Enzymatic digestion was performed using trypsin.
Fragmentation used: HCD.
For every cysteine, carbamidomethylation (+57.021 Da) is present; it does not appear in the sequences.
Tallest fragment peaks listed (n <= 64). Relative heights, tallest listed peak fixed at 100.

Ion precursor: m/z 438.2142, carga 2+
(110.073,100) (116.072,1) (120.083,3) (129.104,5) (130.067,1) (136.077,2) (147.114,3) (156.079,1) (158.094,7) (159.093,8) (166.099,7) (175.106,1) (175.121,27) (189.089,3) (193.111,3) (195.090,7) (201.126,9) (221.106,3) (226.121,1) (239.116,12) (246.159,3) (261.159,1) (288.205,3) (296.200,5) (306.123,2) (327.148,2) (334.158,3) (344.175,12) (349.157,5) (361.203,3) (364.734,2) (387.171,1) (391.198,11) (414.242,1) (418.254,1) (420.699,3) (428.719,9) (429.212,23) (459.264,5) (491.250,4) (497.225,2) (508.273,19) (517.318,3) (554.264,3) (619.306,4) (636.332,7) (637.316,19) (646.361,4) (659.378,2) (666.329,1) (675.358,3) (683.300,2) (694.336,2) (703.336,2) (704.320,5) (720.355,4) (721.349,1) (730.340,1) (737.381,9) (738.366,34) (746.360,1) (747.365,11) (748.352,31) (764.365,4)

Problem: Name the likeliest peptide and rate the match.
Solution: HTQ(deam)FWR
Match confidence: 99%

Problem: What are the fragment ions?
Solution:
175.121 → y1
361.203 → y2
508.273 → y3
637.316 → y4
738.366 → y5
239.116 → b2
158.094 → y1-17
344.175 → y2-17
491.250 → y3-17
619.306 → y4-18
720.355 → y5-18
221.106 → b2-18
497.225 → b4-18
683.300 → b5-18
429.212 → parent-18^2
334.158 → internal-FW
110.073 → immonium H
120.083 → immonium F
159.093 → immonium W

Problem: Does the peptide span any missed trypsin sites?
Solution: Missed cleavages: none.

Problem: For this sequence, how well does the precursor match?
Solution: Error +6.0 ppm vs. calculated m/z 438.2116.

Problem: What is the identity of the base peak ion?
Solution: Peak at m/z 110.073, assigned immonium H: the immonium ion of histidine.

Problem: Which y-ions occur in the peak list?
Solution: y1, y2, y3, y4 and y5.